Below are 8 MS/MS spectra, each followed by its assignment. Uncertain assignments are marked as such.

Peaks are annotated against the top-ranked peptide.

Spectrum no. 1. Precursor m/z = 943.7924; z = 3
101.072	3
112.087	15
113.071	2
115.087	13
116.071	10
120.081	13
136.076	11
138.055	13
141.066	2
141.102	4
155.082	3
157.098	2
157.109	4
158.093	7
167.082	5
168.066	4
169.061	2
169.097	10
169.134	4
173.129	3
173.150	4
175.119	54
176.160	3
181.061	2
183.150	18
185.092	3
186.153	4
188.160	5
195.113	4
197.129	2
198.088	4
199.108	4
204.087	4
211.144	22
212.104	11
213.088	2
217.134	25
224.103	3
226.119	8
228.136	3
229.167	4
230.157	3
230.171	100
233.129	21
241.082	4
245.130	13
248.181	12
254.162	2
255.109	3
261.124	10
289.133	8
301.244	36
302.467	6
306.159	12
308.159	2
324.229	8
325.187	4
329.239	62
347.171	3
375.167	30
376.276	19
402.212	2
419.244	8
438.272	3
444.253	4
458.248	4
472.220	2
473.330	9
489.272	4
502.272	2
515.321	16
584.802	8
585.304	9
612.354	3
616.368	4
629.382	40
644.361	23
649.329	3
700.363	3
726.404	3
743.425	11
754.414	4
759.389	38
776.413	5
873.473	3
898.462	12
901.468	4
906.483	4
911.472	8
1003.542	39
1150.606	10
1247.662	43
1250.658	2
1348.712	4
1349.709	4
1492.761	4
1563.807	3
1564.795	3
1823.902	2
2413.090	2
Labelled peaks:
  175.119 y1+ +R
  306.159 y2+ +M
  419.244 y3+ +I
  629.382 y5+ +PL
  743.425 y6+ +N
  906.483 y7+ +Y
  1003.542 y8+ +P
  502.272 y8++
  1150.606 y9+ +F
  1247.662 y10+ +P
  1348.712 y11+ +T
  1492.761 y13+ +GS
  1563.807 y14+ +A
  329.239 b1+ +(tmt)-V
  515.321 b2+ +W
  644.361 b3+ +E
  759.389 b4+ +D
  458.248 b5++ +R
  157.109 y1-H2O+
  158.093 y1-NH3+
  289.133 y2-NH3+
  612.354 y5-NH3+
  726.404 y6-NH3+
  898.462 b5-NH3+
  584.802 b8-H3PO4++
  301.244 a1+
  616.368 a3+
  157.098 PS-CO internal
  167.082 PS-H2O internal
  183.150 PL-CO internal
  185.092 PS internal
  199.108 TP internal
  211.144 PL internal
  212.104 NP internal
  217.134 PF-CO internal
  233.129 PY-CO internal
  245.130 PF internal
  254.162 RP internal
  261.124 PY internal
  324.229 PLI internal
  325.187 NPL internal
  375.167 PYN internal
  438.272 NPLI internal
  472.220 PYNP internal
  585.304 PYNPL internal
  112.087 R-NH3 immonium
  120.081 F immonium
  136.076 Y immonium
  230.171 tag ion
  1349.709 y11+ iso1
  1564.795 y14+ iso1
Suggested sequence: (tmt)-VWEDRPSS(ph)AGSTPFPYNPLIMR
P(correct): 60%
Alternatives: (tmt)-VWEDRPS(ph)SAGSTPFPYNPLIMR 35%
These differ only in where the modification sits.
Protein: Nuclear receptor corepressor 2 (NCOR2, Q9Y618)
Organism: Homo sapiens

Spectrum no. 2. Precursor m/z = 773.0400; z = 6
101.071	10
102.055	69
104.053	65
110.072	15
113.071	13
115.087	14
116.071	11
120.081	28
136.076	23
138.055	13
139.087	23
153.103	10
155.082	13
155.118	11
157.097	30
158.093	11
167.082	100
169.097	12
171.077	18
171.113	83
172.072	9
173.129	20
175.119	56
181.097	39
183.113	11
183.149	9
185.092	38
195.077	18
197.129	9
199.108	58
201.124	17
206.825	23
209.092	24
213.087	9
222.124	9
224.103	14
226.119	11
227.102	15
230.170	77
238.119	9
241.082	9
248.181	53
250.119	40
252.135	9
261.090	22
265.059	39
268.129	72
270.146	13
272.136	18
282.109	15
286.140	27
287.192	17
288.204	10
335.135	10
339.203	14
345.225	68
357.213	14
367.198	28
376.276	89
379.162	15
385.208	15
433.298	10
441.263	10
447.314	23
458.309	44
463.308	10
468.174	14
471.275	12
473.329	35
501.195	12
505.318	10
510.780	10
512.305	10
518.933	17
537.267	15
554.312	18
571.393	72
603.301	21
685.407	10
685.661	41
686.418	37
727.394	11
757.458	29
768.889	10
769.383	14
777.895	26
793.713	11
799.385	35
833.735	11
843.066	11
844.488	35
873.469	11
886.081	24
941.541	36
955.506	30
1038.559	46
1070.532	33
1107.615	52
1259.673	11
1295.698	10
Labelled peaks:
  175.119 y1+ +R
  288.204 y2+ +L
  345.225 y3+ +G
  458.309 y4+ +L
  571.393 y5+ +L
  686.418 y6+ +D
  757.458 y7+ +A
  844.488 y8+ +S
  941.541 y9+ +P
  471.275 y9++
  603.301 y11++ +PS(ph)
  287.192 b1+ +(tmt)-G
  441.263 b3+ +PG
  512.305 b4+ +A
  727.394 b7+ +GSA
  955.506 b9+ +LD
  1070.532 b10+ +D
  777.895 b14++
  518.933 b14+++
  685.661 b19+++
  799.385 b23+++
  843.066 b24+++ +M
  886.081 b25+++ +E
  158.093 y1-NH3+
  1107.615 y11-H3PO4+
  554.312 y11-H3PO4++
  1295.698 y13-H3PO4+
  768.889 b14-H2O++
  769.383 b14-NH3++
  226.119 PGA internal
  268.129 TPS-H2O internal
  286.140 TPS internal
  385.208 PSTV internal
  501.195 PSSND internal
  102.055 E immonium
  104.053 M immonium
  230.170 tag ion
Suggested sequence: (tmt)-GPGAGSALDDGRRDPSSNDINGGMEPTPSTVSTPS(ph)PSADLLGLR via the M+2 peak
P(correct): 85%
Alternatives: (tmt)-GPGAGSALDDGRRDPSSNDIN(deam)GGMEPTPSTVSTPS(ph)PSADLLGLR via the M+1 peak 10%
The 1 Da shift has two readings: isotope or deamidation.
Theoretical neutral mass: 4630.1809 Da
Protein: AP-2 complex subunit alpha-1 (AP2A1, O95782)
Organism: Homo sapiens

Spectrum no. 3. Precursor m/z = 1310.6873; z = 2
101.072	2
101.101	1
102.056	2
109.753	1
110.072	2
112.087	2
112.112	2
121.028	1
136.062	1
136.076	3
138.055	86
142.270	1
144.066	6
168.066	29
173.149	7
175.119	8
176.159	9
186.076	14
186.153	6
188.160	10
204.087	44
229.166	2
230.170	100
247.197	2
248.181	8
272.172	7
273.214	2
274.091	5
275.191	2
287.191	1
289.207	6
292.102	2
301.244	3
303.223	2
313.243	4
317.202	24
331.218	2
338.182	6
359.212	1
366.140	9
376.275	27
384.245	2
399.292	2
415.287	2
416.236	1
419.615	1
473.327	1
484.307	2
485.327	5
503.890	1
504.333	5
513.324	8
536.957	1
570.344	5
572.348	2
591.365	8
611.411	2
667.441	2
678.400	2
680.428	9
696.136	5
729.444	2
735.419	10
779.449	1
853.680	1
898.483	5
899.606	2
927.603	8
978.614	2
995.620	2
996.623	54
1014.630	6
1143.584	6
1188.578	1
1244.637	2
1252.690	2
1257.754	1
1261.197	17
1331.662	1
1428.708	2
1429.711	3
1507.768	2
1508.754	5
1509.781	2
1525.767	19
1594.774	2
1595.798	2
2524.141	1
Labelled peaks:
  376.275 y1+ +K(tmt)
  504.333 y2+ +Q
  591.365 y3+ +S
  678.400 y4+ +S
  735.419 y5+ +G
  898.483 y6+ +Y
  1143.584 y9+ +GST
  1244.637 y10+ +T
  1331.662 y11+ +S
  1428.708 y12+ +P
  1525.767 y13+ +P
  317.202 b1+ +(tmt)-S
  513.324 b3+ +PV
  570.344 b4+ +G
  927.603 b5+ +K(tmt)
  1507.768 y13-H2O+
  1508.754 y13-NH3+
  996.623 b6-H3PO4+
  289.207 a1+
  485.327 a3+
  899.606 a5+
  1261.197 p-H3PO4++
  611.411 PVGK(tmt) internal
  101.072 Q immonium
  136.076 Y immonium
  230.170 tag ion
  1429.711 y12+ iso1
  1509.781 y13-NH3+ iso1
Suggested sequence: (tmt)-SPVGK(tmt)S(ph)PPSTGSTYGSSQK(tmt) via the M+1 peak
P(correct): 99%
Theoretical neutral mass: 2618.3561 Da
Protein: Thyroid hormone receptor-associated protein 3 (THRAP3, Q9Y2W1)
Organism: Homo sapiens

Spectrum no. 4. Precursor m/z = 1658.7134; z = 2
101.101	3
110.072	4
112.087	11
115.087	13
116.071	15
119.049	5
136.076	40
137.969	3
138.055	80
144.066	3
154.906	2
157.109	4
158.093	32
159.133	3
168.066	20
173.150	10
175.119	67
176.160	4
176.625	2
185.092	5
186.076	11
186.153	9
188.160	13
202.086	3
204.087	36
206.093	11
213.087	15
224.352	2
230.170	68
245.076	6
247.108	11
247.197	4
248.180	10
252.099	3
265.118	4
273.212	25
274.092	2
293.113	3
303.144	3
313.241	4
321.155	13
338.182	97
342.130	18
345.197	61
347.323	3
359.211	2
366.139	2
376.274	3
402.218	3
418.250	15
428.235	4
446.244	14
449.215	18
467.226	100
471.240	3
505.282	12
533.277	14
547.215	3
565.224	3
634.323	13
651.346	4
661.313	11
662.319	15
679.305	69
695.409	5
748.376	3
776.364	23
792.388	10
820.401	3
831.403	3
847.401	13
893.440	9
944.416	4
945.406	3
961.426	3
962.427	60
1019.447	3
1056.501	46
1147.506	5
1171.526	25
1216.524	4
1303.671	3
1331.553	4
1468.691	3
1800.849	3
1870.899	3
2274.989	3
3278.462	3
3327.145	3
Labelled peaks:
  175.119 y1+ +R
  338.182 y2+ +Y
  467.226 y3+ +E
  679.305 y5+ +PD
  792.388 y6+ +I
  893.440 y7+ +T
  1056.501 y8+ +Y
  1171.526 y9+ +D
  345.197 b1+ +(tmt)-D
  446.244 b2+ +T
  533.277 b3+ +S
  662.319 b4+ +E
  776.364 b5+ +N
  847.401 b6+ +A
  962.427 b7+ +D
  1019.447 b8+ +G
  1147.506 b9+ +Q
  157.109 y1-H2O+
  158.093 y1-NH3+
  321.155 y2-NH3+
  449.215 y3-H2O+
  565.224 y4-NH3+
  428.235 b2-H2O+
  944.416 b7-H2O+
  945.406 b7-NH3+
  1216.524 b10-H3PO4+
  1331.553 b11-H3PO4+
  418.250 a2+
  505.282 a3+
  634.323 a4+
  748.376 a5+
  185.092 PD-CO internal
  213.087 PD internal
  245.076 DE internal
  247.108 YT-H2O internal
  265.118 YT internal
  293.113 EY internal
  342.130 PDE internal
  112.087 R-NH3 immonium
  136.076 Y immonium
  230.170 tag ion
Suggested sequence: (tmt)-DTSENADGQS(ph)DENK(tmt)DDYTIPDEYR via the M+1 peak
P(correct): 99%
Theoretical neutral mass: 3314.4142 Da
Protein: Matrin-3 (MATR3, P43243)
Organism: Homo sapiens

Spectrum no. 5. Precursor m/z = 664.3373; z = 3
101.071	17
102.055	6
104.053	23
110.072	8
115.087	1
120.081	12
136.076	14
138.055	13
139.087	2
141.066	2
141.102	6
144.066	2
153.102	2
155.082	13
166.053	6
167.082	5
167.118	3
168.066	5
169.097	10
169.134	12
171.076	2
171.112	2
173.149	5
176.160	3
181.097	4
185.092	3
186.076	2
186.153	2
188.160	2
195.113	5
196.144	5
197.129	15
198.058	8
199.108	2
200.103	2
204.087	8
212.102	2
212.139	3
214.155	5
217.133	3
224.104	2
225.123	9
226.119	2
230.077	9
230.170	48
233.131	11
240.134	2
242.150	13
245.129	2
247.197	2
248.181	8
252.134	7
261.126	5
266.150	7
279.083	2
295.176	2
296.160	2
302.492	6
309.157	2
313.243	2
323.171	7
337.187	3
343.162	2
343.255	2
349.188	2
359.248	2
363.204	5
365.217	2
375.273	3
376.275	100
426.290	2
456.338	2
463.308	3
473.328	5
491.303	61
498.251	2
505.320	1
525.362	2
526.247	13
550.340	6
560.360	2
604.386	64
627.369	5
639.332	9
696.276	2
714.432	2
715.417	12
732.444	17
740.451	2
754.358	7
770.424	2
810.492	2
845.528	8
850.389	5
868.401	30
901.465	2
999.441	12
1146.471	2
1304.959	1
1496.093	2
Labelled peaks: no assignments
Suggested sequence: not identified

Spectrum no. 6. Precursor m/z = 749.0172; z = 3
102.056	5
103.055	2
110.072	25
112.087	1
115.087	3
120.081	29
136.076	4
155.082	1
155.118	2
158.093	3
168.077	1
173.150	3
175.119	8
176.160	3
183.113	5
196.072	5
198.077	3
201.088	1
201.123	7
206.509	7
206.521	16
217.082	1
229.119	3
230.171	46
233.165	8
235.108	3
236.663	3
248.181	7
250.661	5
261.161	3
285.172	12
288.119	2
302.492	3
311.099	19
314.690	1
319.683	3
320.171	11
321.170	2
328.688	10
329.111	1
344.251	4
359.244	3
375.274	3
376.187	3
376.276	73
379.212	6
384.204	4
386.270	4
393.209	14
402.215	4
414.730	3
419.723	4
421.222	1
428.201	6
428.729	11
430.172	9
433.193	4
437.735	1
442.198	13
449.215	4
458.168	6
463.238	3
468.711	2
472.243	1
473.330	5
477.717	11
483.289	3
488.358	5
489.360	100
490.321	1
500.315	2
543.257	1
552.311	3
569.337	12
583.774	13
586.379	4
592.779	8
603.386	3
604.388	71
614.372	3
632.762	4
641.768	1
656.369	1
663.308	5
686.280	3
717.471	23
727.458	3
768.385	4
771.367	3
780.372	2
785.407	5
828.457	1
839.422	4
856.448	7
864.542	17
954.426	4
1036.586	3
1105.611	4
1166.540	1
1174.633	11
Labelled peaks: no assignments
Suggested sequence: unassigned

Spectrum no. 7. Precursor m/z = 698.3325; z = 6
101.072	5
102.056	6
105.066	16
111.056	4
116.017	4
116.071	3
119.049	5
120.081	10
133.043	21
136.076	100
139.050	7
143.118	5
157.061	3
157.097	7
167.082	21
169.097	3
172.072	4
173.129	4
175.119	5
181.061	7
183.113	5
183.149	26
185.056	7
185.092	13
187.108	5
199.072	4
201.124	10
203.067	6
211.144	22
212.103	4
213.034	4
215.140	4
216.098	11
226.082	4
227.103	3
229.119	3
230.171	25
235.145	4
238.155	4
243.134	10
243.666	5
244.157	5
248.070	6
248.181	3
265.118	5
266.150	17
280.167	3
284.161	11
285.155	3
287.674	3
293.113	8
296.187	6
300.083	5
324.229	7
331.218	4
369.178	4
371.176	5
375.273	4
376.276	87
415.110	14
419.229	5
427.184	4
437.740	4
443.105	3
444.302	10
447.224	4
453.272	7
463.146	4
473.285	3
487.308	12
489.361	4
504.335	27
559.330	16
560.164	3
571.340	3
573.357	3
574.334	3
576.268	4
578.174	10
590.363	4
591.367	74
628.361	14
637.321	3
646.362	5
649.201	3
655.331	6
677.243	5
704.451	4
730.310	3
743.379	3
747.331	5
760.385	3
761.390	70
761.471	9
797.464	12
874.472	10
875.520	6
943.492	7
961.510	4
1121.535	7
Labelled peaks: no assignments
Suggested sequence: unknown

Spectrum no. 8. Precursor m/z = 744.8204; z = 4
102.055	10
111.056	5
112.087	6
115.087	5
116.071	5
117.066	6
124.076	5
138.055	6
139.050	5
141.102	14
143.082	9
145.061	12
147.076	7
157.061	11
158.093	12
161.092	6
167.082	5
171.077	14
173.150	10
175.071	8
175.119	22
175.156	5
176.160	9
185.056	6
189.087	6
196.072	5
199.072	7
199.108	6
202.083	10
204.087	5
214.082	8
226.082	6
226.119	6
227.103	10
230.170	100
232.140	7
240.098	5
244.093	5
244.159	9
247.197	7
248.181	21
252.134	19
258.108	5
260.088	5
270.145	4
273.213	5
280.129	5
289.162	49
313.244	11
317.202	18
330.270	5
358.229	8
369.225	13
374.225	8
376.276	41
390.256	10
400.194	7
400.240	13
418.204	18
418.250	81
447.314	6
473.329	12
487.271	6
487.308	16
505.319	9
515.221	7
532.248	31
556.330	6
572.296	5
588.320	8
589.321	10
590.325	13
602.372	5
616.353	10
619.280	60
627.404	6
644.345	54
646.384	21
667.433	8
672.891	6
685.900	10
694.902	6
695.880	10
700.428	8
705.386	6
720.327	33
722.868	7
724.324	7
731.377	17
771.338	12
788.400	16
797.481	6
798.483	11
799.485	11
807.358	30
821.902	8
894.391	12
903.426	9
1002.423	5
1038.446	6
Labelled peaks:
  175.119 y1+ +R
  232.140 y2+ +G
  289.162 y3+ +G
  418.204 y4+ +E
  532.248 y5+ +N
  619.280 y6+ +S
  720.327 y7+ +T
  807.358 y8+ +S
  894.391 y9+ +S
  1038.446 y11+ +GS
  317.202 b1+ +(tmt)-S
  418.250 b2+ +T
  644.345 b4+ +PE
  731.377 b5+ +S
  788.400 b6+ +G
  903.426 b7+ +D
  158.093 y1-NH3+
  400.194 y4-H2O+
  515.221 y5-NH3+
  400.240 b2-H2O+
  722.868 b10-H3PO4++
  390.256 a2+
  487.308 a3+
  616.353 a4+
  117.066 SG-CO internal
  145.061 SG internal
  147.076 SS-CO internal
  157.061 SS-H2O internal
  161.092 ST-CO internal
  171.077 ST-H2O internal
  175.071 SS internal
  189.087 ST internal
  199.108 TP internal
  202.083 SN internal
  226.082 NE-H2O internal
  227.103 PE internal
  244.093 NE internal
  260.088 SGD internal
  102.055 E immonium
  112.087 R-NH3 immonium
  230.170 tag ion
Suggested sequence: (tmt)-STPESGDS(ph)DK(tmt)ES(ph)VGSSSTSNEGGR via the M+1 peak
P(correct): 85%
Alternatives: (tmt)-STPESGDS(ph)DK(tmt)ESVGS(ph)SSTSNEGGR via the M+1 peak 10%; (tmt)-STPESGDSDK(tmt)ES(ph)VGS(ph)SSTSNEGGR via the M+1 peak 5%
These differ only in where the modification sits.
Theoretical neutral mass: 2974.2484 Da
Protein: OTU domain-containing protein 7B (OTUD7B, Q6GQQ9)
Organism: Homo sapiens

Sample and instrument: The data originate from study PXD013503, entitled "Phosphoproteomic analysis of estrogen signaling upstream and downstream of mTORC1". The sample originates from Homo sapiens. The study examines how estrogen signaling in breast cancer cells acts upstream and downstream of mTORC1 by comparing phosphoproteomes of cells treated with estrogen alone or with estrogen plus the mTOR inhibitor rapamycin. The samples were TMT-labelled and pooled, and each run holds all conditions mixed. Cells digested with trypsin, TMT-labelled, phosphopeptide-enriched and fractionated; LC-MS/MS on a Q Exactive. Spectrometer: Q Exactive.